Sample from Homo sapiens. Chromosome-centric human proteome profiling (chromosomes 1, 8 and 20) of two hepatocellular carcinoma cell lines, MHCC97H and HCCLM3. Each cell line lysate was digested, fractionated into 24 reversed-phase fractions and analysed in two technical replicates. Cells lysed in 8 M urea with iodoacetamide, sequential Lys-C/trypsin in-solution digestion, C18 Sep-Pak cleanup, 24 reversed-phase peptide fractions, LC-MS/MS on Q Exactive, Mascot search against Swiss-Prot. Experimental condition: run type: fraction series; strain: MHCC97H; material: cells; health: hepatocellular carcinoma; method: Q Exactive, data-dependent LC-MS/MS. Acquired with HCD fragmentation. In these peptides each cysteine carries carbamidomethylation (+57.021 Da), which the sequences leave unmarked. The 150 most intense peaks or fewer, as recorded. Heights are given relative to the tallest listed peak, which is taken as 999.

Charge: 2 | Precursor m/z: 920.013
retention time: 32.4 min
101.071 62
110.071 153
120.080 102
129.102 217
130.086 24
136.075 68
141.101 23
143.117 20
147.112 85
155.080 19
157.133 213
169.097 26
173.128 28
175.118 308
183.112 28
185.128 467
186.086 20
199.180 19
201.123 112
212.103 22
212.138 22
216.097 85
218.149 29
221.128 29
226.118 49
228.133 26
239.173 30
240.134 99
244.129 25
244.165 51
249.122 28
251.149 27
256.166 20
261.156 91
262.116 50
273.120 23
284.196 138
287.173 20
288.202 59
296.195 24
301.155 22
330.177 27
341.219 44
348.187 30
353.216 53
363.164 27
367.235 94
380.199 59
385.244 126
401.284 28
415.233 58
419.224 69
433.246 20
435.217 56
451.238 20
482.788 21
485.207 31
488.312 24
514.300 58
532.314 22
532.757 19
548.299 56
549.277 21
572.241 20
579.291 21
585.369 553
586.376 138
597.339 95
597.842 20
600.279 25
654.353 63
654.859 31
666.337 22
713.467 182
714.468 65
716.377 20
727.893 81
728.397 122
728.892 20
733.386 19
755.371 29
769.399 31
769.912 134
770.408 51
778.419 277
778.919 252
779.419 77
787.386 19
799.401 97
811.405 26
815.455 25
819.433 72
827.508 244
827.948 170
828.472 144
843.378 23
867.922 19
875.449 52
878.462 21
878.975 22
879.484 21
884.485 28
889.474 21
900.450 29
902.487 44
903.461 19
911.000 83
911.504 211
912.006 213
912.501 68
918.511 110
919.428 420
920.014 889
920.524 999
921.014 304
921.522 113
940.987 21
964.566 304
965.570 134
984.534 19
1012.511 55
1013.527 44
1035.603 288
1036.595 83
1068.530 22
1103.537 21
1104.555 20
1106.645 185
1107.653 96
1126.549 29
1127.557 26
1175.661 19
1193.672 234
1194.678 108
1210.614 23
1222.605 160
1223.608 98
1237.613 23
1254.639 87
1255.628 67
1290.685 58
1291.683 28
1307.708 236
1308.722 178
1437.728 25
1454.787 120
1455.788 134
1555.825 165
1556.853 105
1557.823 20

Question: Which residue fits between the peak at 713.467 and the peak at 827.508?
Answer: Taking the difference yields 114.041, in agreement with asparagine (N), residue mass 114.043.

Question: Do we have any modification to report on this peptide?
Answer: No modifications to list.

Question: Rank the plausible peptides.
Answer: ALVTFNSAAHNKPSLIR - 0.99

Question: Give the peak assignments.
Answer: precursor++ 920.014, y5 585.369, b2 185.128, y1 175.118, y8 964.566, y9 1035.603, y14++ 778.419, y14++ isotope 778.919, y7 827.508, y12 1307.708, y11 1193.672, precursor-NH3++ isotope 912.006, a2 157.133, precursor-NH3++ 911.504, y10 1106.645, y6 713.467, y12 isotope 1308.722, y15++ 827.948, y14 1555.825, Imm-H 110.071, b3 284.196, y5 isotope 586.376, y8 isotope 965.570, y13 isotope 1455.788, y14-NH3++ 769.912, b4 385.244, y13++ isotope 728.397, y13 1454.787, int(VT) 201.123, y11 isotope 1194.678, Imm-F 120.080, y10 isotope 1107.653, y11++ 597.339, b4-H2O 367.235, b12 1254.639, precursor-H2O++ 911.000, y13++ 727.893, y14++ 2nd isotope 779.419, y15-NH3++ 819.433, precursor-NH3++ 2nd isotope 912.501, y6 isotope 714.468, y12++ 654.353, int(HNK) 380.199, y2 288.202, y12-NH3 1290.685, b5-H2O 514.300, b10 1012.511, b9 875.449, y14-NH3++ isotope 770.408, int(FN) 262.116, y12++ isotope 654.859, y14-H2O++ 769.399, b11 1126.549, int(TF-CO) 221.128, y12-NH3 isotope 1291.683, int(VT-CO) 173.128, y3 401.284, y16++ 884.485, int(VT-H2O) 183.112, int(TF) 249.122, int(TFN) 363.164, b11 isotope 1127.557, y13-NH3 1437.728, y4 488.312, int(NSA) 273.120, b12-NH3 1237.613, b5 532.314, y8++ 482.788, int(AHNK) 451.238, y13++ 2nd isotope 728.892, y11++ isotope 597.842, b7 733.386, y11-H2O 1175.661, b8-NH3 787.386

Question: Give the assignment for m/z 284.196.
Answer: m/z 284.196 is assigned as b3, that is, the first 3 residues (ALV), charge 1+.